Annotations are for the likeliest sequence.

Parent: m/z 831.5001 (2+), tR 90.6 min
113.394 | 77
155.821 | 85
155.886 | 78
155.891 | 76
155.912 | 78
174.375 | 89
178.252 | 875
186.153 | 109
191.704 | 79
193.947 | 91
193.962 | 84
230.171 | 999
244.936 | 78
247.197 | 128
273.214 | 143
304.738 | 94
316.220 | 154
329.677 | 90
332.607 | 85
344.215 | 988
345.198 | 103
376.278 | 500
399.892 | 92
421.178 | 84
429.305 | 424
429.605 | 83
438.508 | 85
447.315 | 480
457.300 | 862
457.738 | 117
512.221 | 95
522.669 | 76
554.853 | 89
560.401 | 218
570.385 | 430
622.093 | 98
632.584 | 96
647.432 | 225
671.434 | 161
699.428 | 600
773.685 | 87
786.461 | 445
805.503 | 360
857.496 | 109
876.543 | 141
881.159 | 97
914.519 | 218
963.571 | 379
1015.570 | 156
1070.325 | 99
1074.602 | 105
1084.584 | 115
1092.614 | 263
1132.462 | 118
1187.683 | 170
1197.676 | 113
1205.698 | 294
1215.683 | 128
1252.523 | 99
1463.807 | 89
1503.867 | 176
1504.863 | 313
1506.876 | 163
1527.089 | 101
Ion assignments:
ion	m/z
y1	376.278
y2	447.315
y3	560.401
y4	647.432
y6	805.503
y7	876.543
y8	963.571
y9	1092.614
y10	1205.698
b1	344.215
b2	457.300
b3	570.385
b4	699.428
b5	786.461
b6	857.496
b7	914.519
b8	1015.570
b10	1215.683
y9-H2O	1074.602
y10-H2O	1187.683
b9-H2O	1084.584
b10-H2O	1197.676
a1	316.220
a2	429.305
a4	671.434
tag ion	230.171
Possible peptides:
1. [TMT6plex]-NILESAGTSLAK[TMT6plex]	0.99
Modified residues: a TMT 6/10/11-plex tag on the N-terminus and a TMT 6/10/11-plex tag on K12 | Molecular formula: C67[13C]8H130N16[15N]2O23 | Theoretical neutral mass: 1660.9765 Da | Share of listed intensity explained: 66% | Protein: Endoribonuclease L-PSP (Dhaf_1323, B8G261) | Protein's organism: Desulfitobacterium hafniense | Measured neutral mass: 1660.986 Da | Stretches of unproven order: none

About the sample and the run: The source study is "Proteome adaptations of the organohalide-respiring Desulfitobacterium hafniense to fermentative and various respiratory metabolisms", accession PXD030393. organism=Desulfitobacterium hafniense DCB-2. Conditions of this sample: strain: DCB-2; material: cells; extract: OFF-Gel peptide fraction; fraction: 04. Proteins were proteolysed with trypsin. Mass spectrometer Orbitrap Fusion Lumos, fragmentation HCD.